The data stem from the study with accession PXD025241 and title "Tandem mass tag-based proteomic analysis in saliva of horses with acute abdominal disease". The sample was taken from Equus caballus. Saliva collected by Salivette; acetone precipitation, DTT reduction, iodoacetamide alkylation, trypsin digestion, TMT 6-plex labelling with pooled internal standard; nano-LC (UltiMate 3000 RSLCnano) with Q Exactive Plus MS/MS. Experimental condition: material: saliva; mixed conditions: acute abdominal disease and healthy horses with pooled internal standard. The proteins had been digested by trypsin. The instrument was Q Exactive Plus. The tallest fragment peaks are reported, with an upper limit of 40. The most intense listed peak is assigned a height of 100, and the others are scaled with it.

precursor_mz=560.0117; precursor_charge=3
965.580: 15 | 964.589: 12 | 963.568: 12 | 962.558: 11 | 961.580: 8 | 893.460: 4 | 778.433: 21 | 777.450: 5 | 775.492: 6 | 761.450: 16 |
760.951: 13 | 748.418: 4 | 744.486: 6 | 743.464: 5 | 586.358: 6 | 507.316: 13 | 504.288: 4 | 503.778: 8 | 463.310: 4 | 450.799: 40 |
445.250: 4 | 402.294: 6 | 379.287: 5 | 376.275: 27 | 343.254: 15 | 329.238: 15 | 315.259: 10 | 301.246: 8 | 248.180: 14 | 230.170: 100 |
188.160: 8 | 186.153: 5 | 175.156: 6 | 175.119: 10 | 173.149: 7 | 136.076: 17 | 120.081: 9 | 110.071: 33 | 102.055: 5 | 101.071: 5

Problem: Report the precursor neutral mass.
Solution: 1677.013 Da, the result of (m/z minus 1.00728) times 3.

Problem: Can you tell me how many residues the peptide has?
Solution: 9 amino acid residues.

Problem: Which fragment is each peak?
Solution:
mz,ion
376.275,y_1
507.316,y_2
778.433,y_5
893.460,y_6
329.238,b_1
450.799,b_4^2+
586.358,b_7^2+
301.246,a_1
230.170,intact tag

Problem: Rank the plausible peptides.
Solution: (tmt)-VK(tmt)VN(deam)GVDMK(tmt)
Assignment confidence: high